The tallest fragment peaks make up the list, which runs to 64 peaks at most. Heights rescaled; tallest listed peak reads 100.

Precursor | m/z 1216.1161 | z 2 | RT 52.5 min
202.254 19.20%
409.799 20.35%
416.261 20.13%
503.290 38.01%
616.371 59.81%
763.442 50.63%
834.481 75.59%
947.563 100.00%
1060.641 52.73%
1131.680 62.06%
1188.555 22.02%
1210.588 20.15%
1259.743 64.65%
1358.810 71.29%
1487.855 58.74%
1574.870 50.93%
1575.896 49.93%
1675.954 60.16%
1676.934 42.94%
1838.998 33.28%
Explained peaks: 416.261 (y(3)); 503.290 (y(4)); 616.371 (y(5)); 763.442 (y(6)); 834.481 (y(7)); 947.563 (y(8)); 1060.641 (y(9)); 1131.680 (y(10)); 1259.743 (y(11)); 1358.810 (y(12)); 1487.855 (y(13)); 1574.870 (y(14)); 1675.954 (y(15)); 1838.998 (y(16))
Proposed peptide: TMADSSYTSEVQAILAFLSLQR
Probability: 99%
Next best: nothing close
PTMs: none
Formula: C106H171N27O36S
Calculated mass: 2430.2101 Da
Mass error: +3.1 ppm
Share of listed intensity explained: 82%
Cleavages seen: 14 of 21
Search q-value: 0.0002
Neutral mass: 2430.218 Da

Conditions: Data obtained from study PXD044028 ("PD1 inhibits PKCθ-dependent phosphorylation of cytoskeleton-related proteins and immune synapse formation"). The sample analysed here came from Homo sapiens. Sample conditions: material: primary CD4 T cells; extract: anti-PKCθ immunoprecipitation. The digestion used trypsin.